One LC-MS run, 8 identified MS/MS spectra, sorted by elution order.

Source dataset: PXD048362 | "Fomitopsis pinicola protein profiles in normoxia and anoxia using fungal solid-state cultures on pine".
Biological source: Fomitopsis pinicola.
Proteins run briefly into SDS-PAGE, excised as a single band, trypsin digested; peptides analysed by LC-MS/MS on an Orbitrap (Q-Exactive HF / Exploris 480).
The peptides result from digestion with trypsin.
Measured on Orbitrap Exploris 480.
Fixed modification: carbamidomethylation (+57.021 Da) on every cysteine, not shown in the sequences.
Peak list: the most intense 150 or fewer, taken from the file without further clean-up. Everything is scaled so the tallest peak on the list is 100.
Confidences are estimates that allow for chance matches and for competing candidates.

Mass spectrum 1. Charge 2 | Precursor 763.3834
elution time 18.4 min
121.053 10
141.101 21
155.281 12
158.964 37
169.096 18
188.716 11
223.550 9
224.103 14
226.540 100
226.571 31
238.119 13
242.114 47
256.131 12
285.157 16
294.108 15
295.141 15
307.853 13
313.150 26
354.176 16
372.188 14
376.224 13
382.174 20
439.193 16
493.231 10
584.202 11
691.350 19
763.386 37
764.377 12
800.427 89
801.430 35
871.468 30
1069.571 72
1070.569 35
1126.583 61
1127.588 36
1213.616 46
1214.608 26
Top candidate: SGPASGPTAPANAAAASK
Chance of being right: 90%
Runners-up: n/a
Precursor mass error: -0.6 ppm; Cleavages seen: 8 of 17; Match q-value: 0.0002; Protein match: PCI domain-containing protein (FOMPIDRAFT_1025401, S8DZ00); Order not fixed by the main ion series: S1-G2, P7-T8, P10-A14, A15-K18
What each peak is: 800.427 y9, 1069.571 y12, 1126.583 y13, 242.114 b3, 1213.616 y14, 763.386 parent++, 1127.588 y13 13C, 801.430 y9 13C, 1070.569 y12 13C, 871.468 y10, 313.150 b4, 141.101 int. PA-CO, 382.174 b5-H2O, 691.350 y16++, 169.096 int. PA, 285.157 a4, 439.193 b6-H2O, 354.176 int. APAN, 295.141 b4-H2O, 224.103 b3-H2O, 376.224 y4, 238.119 int. PAS-H2O, 256.131 int. PAS

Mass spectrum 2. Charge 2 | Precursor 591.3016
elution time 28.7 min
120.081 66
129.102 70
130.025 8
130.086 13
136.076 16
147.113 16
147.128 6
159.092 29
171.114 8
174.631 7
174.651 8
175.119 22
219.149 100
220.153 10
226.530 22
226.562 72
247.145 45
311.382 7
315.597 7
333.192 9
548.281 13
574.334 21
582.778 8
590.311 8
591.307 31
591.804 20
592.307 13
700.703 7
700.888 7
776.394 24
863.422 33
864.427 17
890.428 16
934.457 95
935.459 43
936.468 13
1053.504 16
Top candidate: KYNDITNWK
Chance of being right: 99%
Runners-up: n/a
Precursor mass error: +0.8 ppm; Cleavages seen: 6 of 8; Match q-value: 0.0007; Protein match: Pyruvate decarboxylase (FOMPIDRAFT_1025354, S8DTF3); Order not fixed by the main ion series: D4-I5, T6-N7
What each peak is: 129.102 y1-H2O, 159.092 imm. W, 776.394 y6, 890.428 y7, 136.076 imm. Y, 147.113 y1, 1053.504 y8, 548.281 y4, 130.086 y1-NH3, 333.192 y2

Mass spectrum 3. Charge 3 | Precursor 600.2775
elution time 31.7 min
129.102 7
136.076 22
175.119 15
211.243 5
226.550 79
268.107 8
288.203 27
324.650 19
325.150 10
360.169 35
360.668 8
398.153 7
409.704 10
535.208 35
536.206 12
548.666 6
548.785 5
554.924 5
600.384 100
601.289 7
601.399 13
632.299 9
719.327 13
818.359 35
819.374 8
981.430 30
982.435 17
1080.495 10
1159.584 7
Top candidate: HMEHIAVYGEDNDLR
Chance of being right: 99%
Runners-up: n/a
Precursor mass error: +0.1 ppm; Cleavages seen: 9 of 14; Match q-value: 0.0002; Order not fixed by the main ion series: H1-E3, G9-E10, D11-D13
What each peak is: 360.169 b6++, 818.359 y7, 535.208 b4, 981.430 y8, 288.203 y2, 136.076 imm. Y, 324.650 b5++, 982.435 y8 13C, 175.119 y1, 719.327 b6, 325.150 b5++ 13C, 409.704 b7++, 1080.495 y9, 632.299 y5, 268.107 b4++, 360.668 b6++ 13C, 398.153 b3

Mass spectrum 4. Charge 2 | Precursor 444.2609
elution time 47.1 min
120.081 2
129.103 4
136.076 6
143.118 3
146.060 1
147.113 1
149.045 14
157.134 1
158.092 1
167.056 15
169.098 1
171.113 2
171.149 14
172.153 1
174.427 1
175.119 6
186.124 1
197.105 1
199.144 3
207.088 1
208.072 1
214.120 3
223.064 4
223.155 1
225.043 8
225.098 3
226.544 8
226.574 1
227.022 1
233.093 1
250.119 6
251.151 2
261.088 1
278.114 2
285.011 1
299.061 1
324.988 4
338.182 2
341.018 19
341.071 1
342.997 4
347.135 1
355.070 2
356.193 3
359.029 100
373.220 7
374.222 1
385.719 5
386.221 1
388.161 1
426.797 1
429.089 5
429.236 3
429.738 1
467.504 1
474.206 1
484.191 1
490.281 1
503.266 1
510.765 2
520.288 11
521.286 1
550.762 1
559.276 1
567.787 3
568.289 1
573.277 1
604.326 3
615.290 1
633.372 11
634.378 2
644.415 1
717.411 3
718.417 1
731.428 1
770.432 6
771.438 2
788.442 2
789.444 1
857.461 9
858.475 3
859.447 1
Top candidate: VALNMLAR
Chance of being right: 90%
Runners-up: n/a
Precursor mass error: +1.6 ppm; Cleavages seen: 5 of 7; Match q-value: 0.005; Order not fixed by the main ion series: M5-A7
What each peak is: 175.119 y1, 143.118 a2, 604.326 y5, 717.411 y6, 171.113 b2, 788.442 y7, 789.444 y7 13C, 718.417 y6 13C, 158.092 y1-NH3, 490.281 y4
Probable second peptide in the scan: VVNYSHLFPTR, 3+, precursor 444.91. Ions: 199.144 b2, 373.220 y3, 520.288 y4, 633.372 y5, 770.432 y6, 857.461 y7

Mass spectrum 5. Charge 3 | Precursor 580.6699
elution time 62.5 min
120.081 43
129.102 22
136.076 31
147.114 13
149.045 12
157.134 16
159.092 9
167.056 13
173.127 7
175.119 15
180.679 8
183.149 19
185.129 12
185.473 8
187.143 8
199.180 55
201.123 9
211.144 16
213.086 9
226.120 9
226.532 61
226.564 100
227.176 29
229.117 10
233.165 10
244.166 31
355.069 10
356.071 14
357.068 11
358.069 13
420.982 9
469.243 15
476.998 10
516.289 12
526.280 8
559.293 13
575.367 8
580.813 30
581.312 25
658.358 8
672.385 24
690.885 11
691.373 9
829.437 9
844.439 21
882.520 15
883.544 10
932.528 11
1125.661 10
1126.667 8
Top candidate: IIYPQKDPILSDLPK
Chance of being right: 90%
Runners-up: n/a
Precursor mass error: +0.5 ppm; Cleavages seen: 6 of 14; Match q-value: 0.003; Protein match: BTB domain-containing protein (FOMPIDRAFT_1047392, S8FXR5); Order not fixed by the main ion series: Y3-Q5, K6-D7, P8-I9, L10-L13
What each peak is: 199.180 a2, 244.166 y2, 136.076 imm. Y, 227.176 b2, 672.385 y6, 129.102 y1-H2O, 469.243 int. PQKD, 882.520 y8, 147.114 y1, 1125.661 y10, 1126.667 y10 13C

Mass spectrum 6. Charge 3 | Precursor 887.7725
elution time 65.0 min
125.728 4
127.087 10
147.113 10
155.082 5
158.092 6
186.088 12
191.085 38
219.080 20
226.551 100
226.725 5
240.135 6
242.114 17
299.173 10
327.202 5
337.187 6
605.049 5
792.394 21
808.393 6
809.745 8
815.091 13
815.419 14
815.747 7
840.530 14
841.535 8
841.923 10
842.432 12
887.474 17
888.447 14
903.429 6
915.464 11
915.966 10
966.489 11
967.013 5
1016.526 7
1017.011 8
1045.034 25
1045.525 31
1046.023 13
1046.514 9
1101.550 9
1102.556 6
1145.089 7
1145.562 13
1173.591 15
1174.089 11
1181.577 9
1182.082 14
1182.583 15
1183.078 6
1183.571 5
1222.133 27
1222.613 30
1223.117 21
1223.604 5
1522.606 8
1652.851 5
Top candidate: M[+15.9949]APGSLGTTFPDRPSPIQPFNDATK
Chance of being right: 90%
Runners-up: n/a
Precursor mass error: +2.0 ppm; Cleavages seen: 10 of 24; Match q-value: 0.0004; Protein match: Thiolase-like protein (FOMPIDRAFT_1124121, S8E890); Order not fixed by the main ion series: M1-A2, P11-Q18, P19-T24
What each peak is: 191.085 a2, 1222.133 y23++, 1045.034 y19++, 792.394 y7, 219.080 b2, 242.114 int. PGS, 1173.591 y22++, 842.432 y15++ 13C, 1174.089 y22++ 13C, 915.464 y16++, 915.966 y16++ 13C, 147.113 y1, 841.923 y15++, 1101.550 y20++, 1016.526 y18++, 1145.089 y21++, 903.429 y8-NH3, 155.082 b2-CH4SO

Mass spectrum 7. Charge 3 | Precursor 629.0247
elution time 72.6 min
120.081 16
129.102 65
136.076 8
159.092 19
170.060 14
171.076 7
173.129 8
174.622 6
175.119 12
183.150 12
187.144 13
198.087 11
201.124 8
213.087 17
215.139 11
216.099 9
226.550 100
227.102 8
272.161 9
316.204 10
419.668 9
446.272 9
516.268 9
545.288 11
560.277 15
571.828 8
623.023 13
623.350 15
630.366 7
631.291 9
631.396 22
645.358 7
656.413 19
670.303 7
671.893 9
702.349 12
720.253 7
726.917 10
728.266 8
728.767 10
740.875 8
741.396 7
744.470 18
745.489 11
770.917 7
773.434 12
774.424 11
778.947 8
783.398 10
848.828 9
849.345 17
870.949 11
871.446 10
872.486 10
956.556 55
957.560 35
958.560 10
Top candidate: QSLSQSGLKPDLPFLVR
Chance of being right: 90%
Runners-up: n/a
Precursor mass error: +2.8 ppm; Cleavages seen: 6 of 16; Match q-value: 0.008; Protein match: Homoserine dehydrogenase (FOMPIDRAFT_1118818, S8EBS9); Order not fixed by the main ion series: Q1-S2, S4-K9, P10-D11, P13-V16
What each peak is: 956.556 y8, 957.560 y8 13C, 631.396 y5, 744.470 y6, 120.081 imm. F, 623.350 parent-NH3+++, 623.023 parent-H2O+++, 175.119 y1, 198.087 b2-H2O, 958.560 y8 13C2, 783.398 b8-H2O, 316.204 y5++, 726.917 y13-NH3++, 216.099 b2, 778.947 y14++, 741.396 b14-NH3++, 670.303 b7-H2O

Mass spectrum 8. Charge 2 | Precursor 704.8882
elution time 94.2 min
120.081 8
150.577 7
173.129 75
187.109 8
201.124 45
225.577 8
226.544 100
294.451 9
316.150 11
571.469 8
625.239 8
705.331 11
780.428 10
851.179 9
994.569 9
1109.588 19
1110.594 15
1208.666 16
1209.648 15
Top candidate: TVVDTLFNTITGK
Chance of being right: 90%
Runners-up: n/a
Precursor mass error: +0.6 ppm; Cleavages seen: 4 of 12; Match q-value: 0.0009; Order not fixed by the main ion series: T1-V2, T5-L6, F7-K13
What each peak is: 173.129 a2, 201.124 b2, 1109.588 y10, 1208.666 y11, 1110.594 y10 13C, 316.150 int. VDT, 780.428 y7, 994.569 y9, 187.109 y2-NH3, 120.081 imm. F